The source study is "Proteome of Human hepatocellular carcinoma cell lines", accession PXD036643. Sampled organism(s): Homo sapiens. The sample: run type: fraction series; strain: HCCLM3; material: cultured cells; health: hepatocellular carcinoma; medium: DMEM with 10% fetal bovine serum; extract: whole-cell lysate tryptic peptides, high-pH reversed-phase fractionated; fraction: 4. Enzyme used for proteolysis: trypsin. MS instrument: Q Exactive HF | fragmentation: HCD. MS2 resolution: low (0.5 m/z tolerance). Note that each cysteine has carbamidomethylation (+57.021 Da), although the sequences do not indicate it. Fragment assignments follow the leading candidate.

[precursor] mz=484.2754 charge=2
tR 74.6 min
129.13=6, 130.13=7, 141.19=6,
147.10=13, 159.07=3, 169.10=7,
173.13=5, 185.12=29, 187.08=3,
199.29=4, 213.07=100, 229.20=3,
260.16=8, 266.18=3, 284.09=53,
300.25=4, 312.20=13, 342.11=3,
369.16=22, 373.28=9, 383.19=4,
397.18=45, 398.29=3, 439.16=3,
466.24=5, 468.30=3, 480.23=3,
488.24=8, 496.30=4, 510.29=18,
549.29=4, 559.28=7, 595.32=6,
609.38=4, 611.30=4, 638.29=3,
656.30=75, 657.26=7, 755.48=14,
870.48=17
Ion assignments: y1 +K = 147.10, y2 +L = 260.16, y3 +L = 373.28, y4 +D = 488.24, y5 +A = 559.28, y6 +P = 656.30, y7 +V = 755.48, y8 +D = 870.48, b2 +PD = 213.07, b3 +V = 312.20, b5 +PA = 480.23, b6 +D = 595.32, y1-18 = 129.13, y1-17 = 130.13, y6-18 = 638.29, y7-18^2 = 369.16, a2 = 185.12, a3 = 284.09, y6 13C = 657.26
Candidates: {"PDVPADLLK": 0.99}
Mods: none; Precursor mass error: -2.4 ppm; Matched intensity: 75%; Bonds covered: 8 of 8; From protein: Aspartyl/asparaginyl beta-hydroxylase (ASPH, Q12797); Protein's organism: Homo sapiens; Termini: one end was not made by the enzyme